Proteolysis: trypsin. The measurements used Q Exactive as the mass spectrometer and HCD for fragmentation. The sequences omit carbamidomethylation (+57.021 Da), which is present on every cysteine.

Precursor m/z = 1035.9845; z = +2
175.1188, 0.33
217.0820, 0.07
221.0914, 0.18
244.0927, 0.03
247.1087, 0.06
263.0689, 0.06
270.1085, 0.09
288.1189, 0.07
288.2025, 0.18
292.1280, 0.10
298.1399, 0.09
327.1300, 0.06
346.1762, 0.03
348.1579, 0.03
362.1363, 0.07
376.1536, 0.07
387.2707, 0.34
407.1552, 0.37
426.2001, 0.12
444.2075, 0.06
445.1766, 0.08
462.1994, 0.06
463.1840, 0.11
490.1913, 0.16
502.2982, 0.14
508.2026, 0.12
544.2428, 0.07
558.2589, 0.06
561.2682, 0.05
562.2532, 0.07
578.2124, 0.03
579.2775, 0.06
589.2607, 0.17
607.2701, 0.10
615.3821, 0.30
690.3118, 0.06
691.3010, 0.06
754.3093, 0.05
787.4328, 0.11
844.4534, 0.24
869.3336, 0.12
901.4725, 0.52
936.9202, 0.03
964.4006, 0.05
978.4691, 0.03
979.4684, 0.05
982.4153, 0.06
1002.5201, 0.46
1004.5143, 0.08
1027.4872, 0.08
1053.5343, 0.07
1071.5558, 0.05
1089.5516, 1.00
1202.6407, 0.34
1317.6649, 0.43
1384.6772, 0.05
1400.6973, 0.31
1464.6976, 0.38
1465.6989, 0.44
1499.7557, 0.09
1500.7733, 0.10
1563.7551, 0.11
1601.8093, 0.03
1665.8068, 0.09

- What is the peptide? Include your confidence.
  YGADTVM(ox)DLSTGGGDLDVIR, probability 99%

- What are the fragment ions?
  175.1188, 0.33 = y(1)
217.0820, 0.07 = internal DT
221.0914, 0.18 = b(2)
244.0927, 0.03 = internal GAD
247.1087, 0.06 = internal VM(ox)
263.0689, 0.06 = internal M(ox)D
270.1085, 0.09 = internal ADT-H2O
288.1189, 0.07 = internal ADT
288.2025, 0.18 = y(2)
292.1280, 0.10 = b(3)
298.1399, 0.09 = n/a
327.1300, 0.06 = n/a
346.1762, 0.03 = n/a
348.1579, 0.03 = internal TVM(ox)
362.1363, 0.07 = internal VM(ox)D
376.1536, 0.07 = internal M(ox)DL
387.2707, 0.34 = y(3)
407.1552, 0.37 = b(4)
426.2001, 0.12 = n/a
444.2075, 0.06 = n/a
445.1766, 0.08 = n/a
462.1994, 0.06 = n/a
463.1840, 0.11 = internal DTVM(ox)
490.1913, 0.16 = b(5)-H2O
502.2982, 0.14 = y(4)
508.2026, 0.12 = b(5)
544.2428, 0.07 = n/a
558.2589, 0.06 = n/a
561.2682, 0.05 = n/a
562.2532, 0.07 = n/a
578.2124, 0.03 = n/a
579.2775, 0.06 = a(6)
589.2607, 0.17 = b(6)-H2O
607.2701, 0.10 = b(6)
615.3821, 0.30 = y(5)
690.3118, 0.06 = b(7)-CH4SO
691.3010, 0.06 = n/a
754.3093, 0.05 = b(7)
787.4328, 0.11 = y(7)
844.4534, 0.24 = y(8)
869.3336, 0.12 = b(8)
901.4725, 0.52 = y(9)
936.9202, 0.03 = n/a
964.4006, 0.05 = b(9)-H2O
978.4691, 0.03 = n/a
979.4684, 0.05 = n/a
982.4153, 0.06 = b(9)
1002.5201, 0.46 = y(10)
1004.5143, 0.08 = n/a
1027.4872, 0.08 = n/a
1053.5343, 0.07 = n/a
1071.5558, 0.05 = n/a
1089.5516, 1.00 = y(11)
1202.6407, 0.34 = y(12)
1317.6649, 0.43 = y(13)
1384.6772, 0.05 = n/a
1400.6973, 0.31 = y(14)-CH4SO
1464.6976, 0.38 = y(14)
1465.6989, 0.44 = y(14) isotope
1499.7557, 0.09 = n/a
1500.7733, 0.10 = n/a
1563.7551, 0.11 = y(15)
1601.8093, 0.03 = n/a
1665.8068, 0.09 = n/a